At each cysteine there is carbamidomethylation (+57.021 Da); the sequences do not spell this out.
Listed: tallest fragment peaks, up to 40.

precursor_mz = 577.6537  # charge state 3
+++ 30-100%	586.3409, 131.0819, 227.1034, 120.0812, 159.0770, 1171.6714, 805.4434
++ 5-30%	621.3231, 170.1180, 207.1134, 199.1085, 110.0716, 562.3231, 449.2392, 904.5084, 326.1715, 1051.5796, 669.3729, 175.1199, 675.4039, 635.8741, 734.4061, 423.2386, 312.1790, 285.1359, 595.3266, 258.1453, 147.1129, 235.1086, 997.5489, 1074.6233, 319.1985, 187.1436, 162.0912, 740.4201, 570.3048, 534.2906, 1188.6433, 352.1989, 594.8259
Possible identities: {"SAVAK[+86.0368]HFVALSTNTAK": "probable, 90%"}
Formula: C77H127N21O24 | Calculated mass: 1729.9363 Da | Measured neutral mass: 1729.939 Da | Residues the ladder does not order: S1-A2, A4-K5, T12-N13, T14-A15
Labelled peaks:
immonium H	110.0716
immonium F	120.0812
a2	131.0819
y1	147.1129
b2	159.0770
b3	258.1453
internal-HF	285.1359
y3	319.1985
internal-K[+86.0368]H	352.1989
internal-AK[+86.0368]H	423.2386
y5	534.2906
internal-AK[+86.0368]HF	570.3048
y11++	594.8259
y11++ iso1	595.3266
y6	621.3231
y7	734.4061
y8	805.4434
y9	904.5084
b9	997.5489
y10	1051.5796
y11	1188.6433

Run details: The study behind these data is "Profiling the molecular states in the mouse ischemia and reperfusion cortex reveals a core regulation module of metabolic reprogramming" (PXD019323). Species: Mus musculus. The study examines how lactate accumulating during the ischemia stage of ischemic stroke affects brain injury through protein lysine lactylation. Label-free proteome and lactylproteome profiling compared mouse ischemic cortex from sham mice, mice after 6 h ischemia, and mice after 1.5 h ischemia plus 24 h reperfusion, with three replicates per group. Digestion protease: trypsin. The instrument in this experiment was Q Exactive Plus; ions were fragmented by HCD.